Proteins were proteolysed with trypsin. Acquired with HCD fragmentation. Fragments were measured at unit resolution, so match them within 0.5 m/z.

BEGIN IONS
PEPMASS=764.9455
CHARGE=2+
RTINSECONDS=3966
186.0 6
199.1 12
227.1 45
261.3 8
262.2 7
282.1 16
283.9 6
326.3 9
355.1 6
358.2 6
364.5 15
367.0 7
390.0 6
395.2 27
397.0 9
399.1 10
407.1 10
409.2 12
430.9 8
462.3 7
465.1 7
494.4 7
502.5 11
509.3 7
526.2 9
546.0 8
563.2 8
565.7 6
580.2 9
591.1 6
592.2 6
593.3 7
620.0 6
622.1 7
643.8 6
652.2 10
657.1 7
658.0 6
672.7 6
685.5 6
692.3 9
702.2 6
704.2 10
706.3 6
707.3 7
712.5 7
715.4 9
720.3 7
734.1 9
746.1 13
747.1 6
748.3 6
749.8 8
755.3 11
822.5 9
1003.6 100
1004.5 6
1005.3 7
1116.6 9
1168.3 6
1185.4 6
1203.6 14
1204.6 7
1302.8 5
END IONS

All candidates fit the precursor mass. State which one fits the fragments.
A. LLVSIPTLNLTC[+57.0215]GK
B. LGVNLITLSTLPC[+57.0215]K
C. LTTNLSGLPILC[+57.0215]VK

A fits best. The b and y ion matches total 12 for A, 0 for B and 1 for C.

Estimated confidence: 0.99
Fragment matches: y9 (1003.6), b2 (227.1), b4-H2O (395.2), y11 (1203.6), a2 (199.1), y9++ (502.5), y12++ (652.2), b3 (326.3), y10 (1116.6), b5 (526.2), y6 (692.3), y4 (465.1), y11 isotope (1204.6), y2-H2O (186.0), y9 isotope (1004.5), y12 (1302.8)